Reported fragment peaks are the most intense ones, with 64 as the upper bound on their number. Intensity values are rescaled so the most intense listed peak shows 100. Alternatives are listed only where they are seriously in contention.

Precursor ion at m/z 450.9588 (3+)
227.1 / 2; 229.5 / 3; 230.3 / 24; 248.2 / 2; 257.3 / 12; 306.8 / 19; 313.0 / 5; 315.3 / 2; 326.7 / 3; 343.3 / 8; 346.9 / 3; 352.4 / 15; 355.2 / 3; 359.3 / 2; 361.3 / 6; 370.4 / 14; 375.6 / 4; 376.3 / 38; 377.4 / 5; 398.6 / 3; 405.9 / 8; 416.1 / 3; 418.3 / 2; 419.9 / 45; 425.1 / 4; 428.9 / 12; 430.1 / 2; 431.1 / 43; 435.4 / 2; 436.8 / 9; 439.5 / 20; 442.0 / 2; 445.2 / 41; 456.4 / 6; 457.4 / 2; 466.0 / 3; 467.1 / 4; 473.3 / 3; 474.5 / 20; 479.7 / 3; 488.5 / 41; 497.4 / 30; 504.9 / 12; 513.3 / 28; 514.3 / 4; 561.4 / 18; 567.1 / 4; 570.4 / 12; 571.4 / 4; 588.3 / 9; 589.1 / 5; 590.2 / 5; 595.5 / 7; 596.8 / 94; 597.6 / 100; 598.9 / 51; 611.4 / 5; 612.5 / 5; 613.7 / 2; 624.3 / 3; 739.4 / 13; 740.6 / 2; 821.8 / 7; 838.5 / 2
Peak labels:
mz,ion
376.3,y1+ +K(tmt)
513.3,y2+ +H
257.3,y2++
739.4,y4+ +PE
370.4,y4++
504.9,y6++ +LR
343.3,b1+ +(tmt)-L
456.4,b2+ +L
612.5,b3+ +R
306.8,b3++
355.2,b4++ +P
838.5,b5+ +E
419.9,b5++
488.5,b6++ +H
359.3,y1-NH3+
315.3,a1+
445.2,prec-H2O+++
377.4,y1+ M+1
457.4,b2+ M+1
514.3,y2+ M+1
613.7,b3+ M+1
740.6,y4+ M+1
Likeliest peptide: (tmt)-LLRPEHK(tmt) (very high, 99%)
Modified residues: a TMT 6/10/11-plex tag on the N-terminus and a TMT 6/10/11-plex tag on K7
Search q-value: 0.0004
Organism: Paratrimastix pyriformis
Residues the ladder does not order: none

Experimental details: The sample was sourced from Paratrimastix pyriformis. The peptides result from digestion with trypsin. Measured on Orbitrap Fusion (CID). Fragments were measured at unit resolution, so match them within 0.5 m/z.